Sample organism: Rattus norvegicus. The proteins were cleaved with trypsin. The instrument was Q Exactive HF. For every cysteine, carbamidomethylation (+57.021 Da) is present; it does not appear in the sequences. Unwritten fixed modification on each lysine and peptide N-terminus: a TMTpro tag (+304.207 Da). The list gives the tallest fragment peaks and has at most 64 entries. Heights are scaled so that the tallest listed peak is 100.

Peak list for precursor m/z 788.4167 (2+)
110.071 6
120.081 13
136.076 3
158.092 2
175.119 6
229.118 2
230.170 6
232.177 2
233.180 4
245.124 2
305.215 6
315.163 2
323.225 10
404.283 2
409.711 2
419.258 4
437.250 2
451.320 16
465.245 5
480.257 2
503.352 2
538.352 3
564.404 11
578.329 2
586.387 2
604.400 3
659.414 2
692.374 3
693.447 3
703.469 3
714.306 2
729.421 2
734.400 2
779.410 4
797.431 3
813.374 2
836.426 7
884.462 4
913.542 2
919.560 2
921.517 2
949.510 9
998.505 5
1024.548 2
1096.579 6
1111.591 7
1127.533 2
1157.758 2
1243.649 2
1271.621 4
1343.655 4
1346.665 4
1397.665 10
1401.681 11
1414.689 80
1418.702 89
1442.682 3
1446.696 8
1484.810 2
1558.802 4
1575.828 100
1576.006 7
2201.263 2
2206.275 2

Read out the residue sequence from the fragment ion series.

The precursor at m/z 788.4167, charge 2+, has a neutral mass of 1574.819 Da.

y series, read from the C-terminus, beginning at water plus a proton (19.018):
y1 175.119: +156.101 = R
y ion 480.257: +305.138 = an open gap
y ion 797.431: +317.174 = an open gap
y ion 884.462: +87.031 = S
y ion 998.505: +114.043 = N
y ion 1111.591: +113.086 = L/I
Taking the last y ion from MH+ leaves 464.24 = C(+57.02) with the terminal +304.21

b ions in order from the N-terminus, measured from a proton (1.007):
b1 465.245: +464.238 = C(+57.02) with the terminal +304.21
b2 578.329: +113.084 = L/I
b3 692.374: +114.045 = N
b4 779.410: +87.036 = S
b5 836.426: +57.016 = G
b6 949.510: +113.084 = L/I
b7 1096.579: +147.069 = F
b8 1243.649: +147.070 = F
Final b -> MH+ less water: 314.17 = an open gap

The complement of y 175.119 lies 158.07 from b 1243.649: possibly A + S, or G + T (order not shown)

Partial sequence: CLNSGLFF[158.07 Da]R. L stands for leucine or isoleucine, which have the same mass.

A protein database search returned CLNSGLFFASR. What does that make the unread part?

The gap of 158.07 is AS, calculated 158.069.
Calculated mass 1574.820 Da; observed 1574.819 Da.

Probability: 0.99
Peak identities: 1575.828 = prec; 120.081 = imm F; 949.510 = b6; 836.426 = b5; 1111.591 = y10; 175.119 = y1; 1096.579 = b7; 305.215 = whole tag; 465.245 = b1; 998.505 = y9; 779.410 = b4; 884.462 = y8; 797.431 = y7; 692.374 = b3; 578.329 = b2; 245.124 = y2-NH3; 921.517 = a6; 437.250 = a1; 158.092 = y1-NH3; 480.257 = y4; 1243.649 = b8